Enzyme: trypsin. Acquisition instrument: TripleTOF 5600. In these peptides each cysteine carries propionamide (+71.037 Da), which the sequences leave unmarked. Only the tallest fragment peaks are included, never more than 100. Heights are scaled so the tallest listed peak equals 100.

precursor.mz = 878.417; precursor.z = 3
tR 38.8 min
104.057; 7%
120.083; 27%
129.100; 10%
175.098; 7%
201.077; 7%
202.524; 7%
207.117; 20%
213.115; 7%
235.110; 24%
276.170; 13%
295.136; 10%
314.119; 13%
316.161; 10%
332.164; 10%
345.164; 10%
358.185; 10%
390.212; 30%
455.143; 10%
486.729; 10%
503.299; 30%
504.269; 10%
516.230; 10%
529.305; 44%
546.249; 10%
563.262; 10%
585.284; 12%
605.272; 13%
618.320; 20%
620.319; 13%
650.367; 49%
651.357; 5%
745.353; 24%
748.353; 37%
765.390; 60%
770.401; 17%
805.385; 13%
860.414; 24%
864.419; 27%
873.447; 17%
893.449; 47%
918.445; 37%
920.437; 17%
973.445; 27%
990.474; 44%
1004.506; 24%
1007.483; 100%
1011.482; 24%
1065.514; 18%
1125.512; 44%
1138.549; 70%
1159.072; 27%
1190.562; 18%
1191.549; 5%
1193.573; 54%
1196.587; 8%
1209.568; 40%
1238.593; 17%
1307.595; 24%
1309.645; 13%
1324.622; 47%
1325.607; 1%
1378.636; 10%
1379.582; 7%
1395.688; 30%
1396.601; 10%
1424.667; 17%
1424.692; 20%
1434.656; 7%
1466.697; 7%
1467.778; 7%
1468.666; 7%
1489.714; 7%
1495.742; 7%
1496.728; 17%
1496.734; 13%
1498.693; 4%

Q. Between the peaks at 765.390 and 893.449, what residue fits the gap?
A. The residue matching the gap of 128.059 is glutamine (Q), residue mass 128.059.

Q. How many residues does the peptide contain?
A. 23 residues in total.

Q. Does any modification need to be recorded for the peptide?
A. The answer is no.

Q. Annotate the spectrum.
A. 276.170 y2; 390.212 y3; 503.299 y4; 650.367 y5; 765.390 y6; 893.449 y7; 1007.483 y8; 1138.549 y9; 1209.568 y10; 235.110 b2; 864.419 b8; 1011.482 b9; 1125.512 b10; 563.262 b10^2+; 1238.593 b11; 1309.645 b12; 1424.667 b13; 748.353 b14^2+; 990.474 y8-17; 1191.549 y10-18; 120.083 F immonium

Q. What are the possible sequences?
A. AYSGEKLDFNLADAMNQDFLNTR, probability 99%

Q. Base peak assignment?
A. m/z 1007.483 is identified as y8, representing the last 8 residues (NQDFLNTR), charge 1+.

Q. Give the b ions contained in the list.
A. b2, b8, b9, b10, b11, b12, b13 and b14.

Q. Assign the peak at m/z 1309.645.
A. m/z 1309.645 is assigned as b12, that is, the first 12 residues (AYSGEKLDFNLA), charge 1+.

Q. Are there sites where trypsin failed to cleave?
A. Yes: after K6 (1 in all).